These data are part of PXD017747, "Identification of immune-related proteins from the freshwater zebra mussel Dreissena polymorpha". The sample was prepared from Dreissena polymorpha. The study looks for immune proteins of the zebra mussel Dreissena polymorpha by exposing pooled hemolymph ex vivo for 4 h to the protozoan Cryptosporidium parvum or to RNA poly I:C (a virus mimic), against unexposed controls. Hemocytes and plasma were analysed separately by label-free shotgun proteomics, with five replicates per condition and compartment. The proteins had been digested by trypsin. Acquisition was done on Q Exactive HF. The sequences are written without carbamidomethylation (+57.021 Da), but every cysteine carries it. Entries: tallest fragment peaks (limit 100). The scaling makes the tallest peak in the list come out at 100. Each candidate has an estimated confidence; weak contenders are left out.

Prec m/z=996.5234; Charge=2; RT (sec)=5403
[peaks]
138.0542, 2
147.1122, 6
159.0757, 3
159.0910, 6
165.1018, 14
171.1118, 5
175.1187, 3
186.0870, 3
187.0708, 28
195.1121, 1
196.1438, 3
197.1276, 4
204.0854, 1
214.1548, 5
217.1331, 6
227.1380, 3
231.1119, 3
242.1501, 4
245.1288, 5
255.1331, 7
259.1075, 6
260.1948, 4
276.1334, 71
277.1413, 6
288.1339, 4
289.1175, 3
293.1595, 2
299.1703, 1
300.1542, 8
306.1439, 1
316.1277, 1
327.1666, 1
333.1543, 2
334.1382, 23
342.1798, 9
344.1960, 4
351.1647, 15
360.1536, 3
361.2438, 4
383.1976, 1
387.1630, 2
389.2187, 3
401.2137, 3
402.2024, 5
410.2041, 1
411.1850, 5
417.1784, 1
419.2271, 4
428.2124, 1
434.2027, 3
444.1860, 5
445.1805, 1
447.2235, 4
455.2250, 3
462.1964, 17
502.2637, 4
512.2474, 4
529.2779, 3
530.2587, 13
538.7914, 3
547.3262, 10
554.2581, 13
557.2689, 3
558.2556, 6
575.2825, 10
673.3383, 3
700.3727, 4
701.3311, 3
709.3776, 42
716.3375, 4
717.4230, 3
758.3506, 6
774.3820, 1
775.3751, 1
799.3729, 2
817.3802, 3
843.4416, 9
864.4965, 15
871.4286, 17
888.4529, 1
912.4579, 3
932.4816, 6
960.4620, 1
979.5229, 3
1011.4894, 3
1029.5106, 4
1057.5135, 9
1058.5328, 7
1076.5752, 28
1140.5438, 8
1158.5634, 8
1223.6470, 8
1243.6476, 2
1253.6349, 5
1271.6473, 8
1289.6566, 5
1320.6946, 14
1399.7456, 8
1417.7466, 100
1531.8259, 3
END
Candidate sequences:
1. GQFEIPPFPDFGLWTIK | 75%
Fragment matches:
147.11 y1
159.09 imm W
171.11 int. GL
186.09 b2
195.11 int. PP
217.13 int. PF-CO
245.13 int. PF
260.19 y2
276.13 int. QF
288.13 int. WT
316.13 b3-NH3
333.15 b3
342.18 int. PPF
360.15 int. FPD
361.24 y3
417.18 int. PDFG
434.20 a4
444.19 b4-H2O
462.20 b4
530.26 int. PDFGL
538.79 y9 2+
547.33 y4
554.26 int. PPFPD
557.27 b5-H2O
558.26 b5-NH3
575.28 b5
700.37 y12-H2O 2+
701.33 int. PPFPDF
709.38 y12 2+
716.34 int. PDFGLW
717.42 y6
864.50 y7
979.52 y8
1076.58 y9
1223.65 y10
1320.69 y11
1399.75 y12-H2O
1417.75 y12